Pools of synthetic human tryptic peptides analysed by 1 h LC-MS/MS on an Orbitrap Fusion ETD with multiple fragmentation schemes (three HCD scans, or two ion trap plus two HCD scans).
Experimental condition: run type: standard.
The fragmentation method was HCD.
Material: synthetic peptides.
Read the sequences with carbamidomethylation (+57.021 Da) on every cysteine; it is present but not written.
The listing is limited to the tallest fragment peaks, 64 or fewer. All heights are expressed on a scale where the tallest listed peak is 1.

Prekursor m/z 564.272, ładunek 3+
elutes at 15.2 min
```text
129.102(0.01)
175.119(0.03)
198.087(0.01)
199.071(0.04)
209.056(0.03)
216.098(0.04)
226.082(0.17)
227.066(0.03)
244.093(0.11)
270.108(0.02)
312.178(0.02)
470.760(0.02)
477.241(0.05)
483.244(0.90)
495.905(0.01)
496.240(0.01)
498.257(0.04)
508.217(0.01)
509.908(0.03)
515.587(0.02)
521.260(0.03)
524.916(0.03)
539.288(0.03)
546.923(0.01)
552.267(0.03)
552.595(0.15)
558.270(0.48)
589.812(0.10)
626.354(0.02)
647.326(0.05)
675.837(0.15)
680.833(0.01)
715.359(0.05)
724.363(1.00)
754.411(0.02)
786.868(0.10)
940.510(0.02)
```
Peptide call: ENPGDTHSVQKWHR (prob. 0.99)
Modified residues: none
Theoretical neutral mass: 1689.7972 Da
Intensity explained: 86%
Neutral mass: 1689.794 Da
Explained peaks:
175.12	y1+
312.18	y2+
498.26	y3+
626.35	y4+
754.41	y5+
940.51	y7+
470.76	y7++
539.29	y8++
589.81	y9++
647.33	y10++
675.84	y11++
724.36	y12++
483.24	y12+++
521.26	y13+++
244.09	b2+
715.36	y12-H2O++
226.08	b2-H2O+
227.07	b2-NH3+
216.10	a2+
558.27	p-H2O+++
270.11	internal PGD
508.22	internal PGDTH